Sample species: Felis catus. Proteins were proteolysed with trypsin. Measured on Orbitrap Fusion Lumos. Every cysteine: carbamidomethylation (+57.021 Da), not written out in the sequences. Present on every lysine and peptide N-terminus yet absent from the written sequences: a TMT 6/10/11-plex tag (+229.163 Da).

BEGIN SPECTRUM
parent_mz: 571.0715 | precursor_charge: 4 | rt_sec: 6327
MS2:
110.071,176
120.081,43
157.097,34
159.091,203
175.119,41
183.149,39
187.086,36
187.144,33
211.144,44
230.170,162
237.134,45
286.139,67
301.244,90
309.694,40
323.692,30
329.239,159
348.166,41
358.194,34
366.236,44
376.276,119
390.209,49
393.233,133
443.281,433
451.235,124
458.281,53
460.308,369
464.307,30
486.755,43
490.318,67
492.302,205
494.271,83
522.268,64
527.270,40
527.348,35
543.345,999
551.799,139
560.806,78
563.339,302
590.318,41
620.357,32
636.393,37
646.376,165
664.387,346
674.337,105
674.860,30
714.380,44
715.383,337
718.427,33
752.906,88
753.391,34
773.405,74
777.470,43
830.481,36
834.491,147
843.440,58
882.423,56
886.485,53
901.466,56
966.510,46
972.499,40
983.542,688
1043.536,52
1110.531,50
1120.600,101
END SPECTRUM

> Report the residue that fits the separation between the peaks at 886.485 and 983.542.
A gap of 97.057 fits proline (P), residue mass 97.053.

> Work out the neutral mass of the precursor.
By the relation M = (m/z − 1.00728) × 4, M is 2280.257 Da.

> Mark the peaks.
175.119 (y1), 390.209 (y3), 527.270 (y4), 674.337 (y5), 773.405 (y6), 886.485 (y7), 983.542 (y8), 1120.600 (y9), 560.806 (y9²⁺), 674.860 (y11²⁺), 752.906 (y13²⁺), 393.233 (b1), 492.302 (b2), 563.339 (b3), 664.387 (b4), 777.470 (b5), 834.491 (b6), 966.510 (y8-NH3), 551.799 (y9-H2O²⁺), 715.383 (y12-H2O²⁺), 646.376 (b4-H2O), 464.307 (a2), 636.393 (a4), 157.097 (int GV), 183.149 (int PL-CO), 211.144 (int PL), 237.134 (int VH), 286.139 (int GVE), 110.071 (Imm-H), 120.081 (Imm-F), 230.170 (cleaved tag)

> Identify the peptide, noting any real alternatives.
YVATLGVEVHPLVFHTNR
ID confidence: 99%

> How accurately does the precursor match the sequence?
Calculation gives m/z 571.0718, hence an error of -0.6 ppm.

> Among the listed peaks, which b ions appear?
b1, b2, b3, b4, b5 and b6.